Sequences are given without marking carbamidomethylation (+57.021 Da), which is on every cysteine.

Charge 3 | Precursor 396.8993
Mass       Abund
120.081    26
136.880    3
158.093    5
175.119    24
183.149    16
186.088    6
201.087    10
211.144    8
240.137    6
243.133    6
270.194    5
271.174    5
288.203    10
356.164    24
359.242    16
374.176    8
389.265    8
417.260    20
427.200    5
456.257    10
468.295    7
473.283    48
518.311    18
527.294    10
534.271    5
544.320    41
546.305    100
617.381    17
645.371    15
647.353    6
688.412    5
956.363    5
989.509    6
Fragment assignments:
175.119 → y1+ +R
288.203 → y2+ +I
359.242 → y3+ +A
473.283 → y4+ +N
544.320 → y5+ +A
270.194 → b2+ +RI
417.260 → b3+ +F
546.305 → b4+ +E
645.371 → b5+ +V
158.093 → y1-NH3+
271.174 → y2-NH3+
456.257 → y4-NH3+
527.294 → y5-NH3+
389.265 → a3+
518.311 → a4+
617.381 → a5+
186.088 → internal AN
120.081 → imm F
ID: RIFEVANAIR (near certain, 99%)
Molecular formula: C53H89N17O14; Precursor mass error: -1.2 ppm; Share of listed intensity explained: 76%; Backbone bonds with an ion: 8 of 9; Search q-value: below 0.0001; Neutral mass: 1187.676 Da

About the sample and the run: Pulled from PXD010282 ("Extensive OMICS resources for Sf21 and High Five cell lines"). Species in the dataset: Spodoptera frugiperda and Trichoplusia ni. Sample conditions: strain: High Five; material: cells; extract: tryptic peptides, high pH reversed-phase prefractionated; method: MaxQuant Andromeda peak list, HCD FTMS. Proteolysis was carried out with trypsin. Where isotope peaks gave a fragment's charge, it was converted to its singly charged m/z.